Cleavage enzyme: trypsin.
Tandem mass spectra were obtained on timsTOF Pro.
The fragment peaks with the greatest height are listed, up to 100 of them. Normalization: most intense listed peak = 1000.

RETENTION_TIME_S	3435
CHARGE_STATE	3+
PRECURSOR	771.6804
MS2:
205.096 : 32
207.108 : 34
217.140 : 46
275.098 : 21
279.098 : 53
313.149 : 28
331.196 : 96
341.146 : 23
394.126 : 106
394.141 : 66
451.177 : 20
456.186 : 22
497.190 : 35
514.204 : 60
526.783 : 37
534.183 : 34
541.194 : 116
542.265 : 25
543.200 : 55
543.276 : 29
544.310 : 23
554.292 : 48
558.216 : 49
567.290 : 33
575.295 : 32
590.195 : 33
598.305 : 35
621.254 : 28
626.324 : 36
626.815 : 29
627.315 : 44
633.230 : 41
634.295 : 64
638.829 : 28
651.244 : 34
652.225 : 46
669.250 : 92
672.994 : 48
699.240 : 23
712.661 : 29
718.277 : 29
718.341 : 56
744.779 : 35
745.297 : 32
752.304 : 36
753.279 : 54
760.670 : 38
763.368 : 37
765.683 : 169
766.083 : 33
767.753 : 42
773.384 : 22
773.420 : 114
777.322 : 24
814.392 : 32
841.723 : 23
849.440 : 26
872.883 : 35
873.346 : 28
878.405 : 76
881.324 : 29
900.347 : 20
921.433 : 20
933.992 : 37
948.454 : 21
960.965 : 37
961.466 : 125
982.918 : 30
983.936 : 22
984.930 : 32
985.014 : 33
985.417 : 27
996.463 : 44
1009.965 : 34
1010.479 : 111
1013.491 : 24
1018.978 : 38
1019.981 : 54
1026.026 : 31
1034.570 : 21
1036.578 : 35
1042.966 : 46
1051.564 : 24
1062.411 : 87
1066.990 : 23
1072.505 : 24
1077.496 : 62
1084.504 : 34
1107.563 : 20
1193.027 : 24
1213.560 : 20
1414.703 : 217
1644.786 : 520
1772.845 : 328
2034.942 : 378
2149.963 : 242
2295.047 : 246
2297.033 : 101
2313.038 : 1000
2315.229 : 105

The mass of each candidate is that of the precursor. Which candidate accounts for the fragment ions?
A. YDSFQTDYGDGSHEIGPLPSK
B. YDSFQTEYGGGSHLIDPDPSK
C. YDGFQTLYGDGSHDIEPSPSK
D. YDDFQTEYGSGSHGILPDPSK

D, namely YDDFQTEYGSGSHGILPDPSK. The number of matched b and y ions is 4 for A, 5 for B, 4 for C and 15 for D.

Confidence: 99%
Ions assigned: 279.10 = b2, 331.20 = y3, 394.13 = b3, 541.19 = b4, 543.28 = y5, 554.29 = y11²⁺, 626.32 = y13²⁺, 651.24 = b5-H2O, 652.23 = b5-NH3, 669.25 = b5, 753.28 = b6-NH3, 763.37 = y15-H2O²⁺, 765.68 = parent-H2O³⁺, 814.39 = y16-NH3²⁺, 878.41 = y17-NH3²⁺, 881.32 = b7-H2O, 982.92 = b18-H2O²⁺, 1062.41 = b8, 1066.99 = y20-NH3²⁺, 1107.56 = y11, 1414.70 = y14, 1644.79 = y16, 1772.85 = y17, 2034.94 = y19, 2149.96 = y20, 2313.04 = parent